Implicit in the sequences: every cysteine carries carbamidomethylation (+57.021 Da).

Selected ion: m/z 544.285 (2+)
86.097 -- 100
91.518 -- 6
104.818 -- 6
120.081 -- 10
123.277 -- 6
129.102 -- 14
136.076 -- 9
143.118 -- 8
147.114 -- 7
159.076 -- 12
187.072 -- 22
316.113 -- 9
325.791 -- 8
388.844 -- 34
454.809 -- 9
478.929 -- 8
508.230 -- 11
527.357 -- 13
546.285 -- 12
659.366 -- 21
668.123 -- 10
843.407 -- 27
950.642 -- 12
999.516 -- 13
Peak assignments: [(546.285, "y4+"), (659.366, "y5+ +L"), (187.072, "b2+ +DA"), (316.113, "b3+ +E"), (159.076, "a2+"), (86.097, "imm(L/I)")]
First choice: DAELLEEIR
Confidence: 0.98
Modified residues: none; Elemental formula: C46H78N12O18; Monoisotopic mass: 1086.5557 Da; Backbone bonds with an ion: 4 of 8; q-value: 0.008; From protein: Uncharacterized protein (GSPATT00005850001, A0BZN1); Position in protein: 128-136; Observed mass: 1086.555 Da; Order not fixed by the main ion series: D1-A2, E6-R9

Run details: The analysed material came from Paramecium tetraurelia. Digestion was done with trypsin. Tandem mass spectra were obtained on timsTOF Pro 2.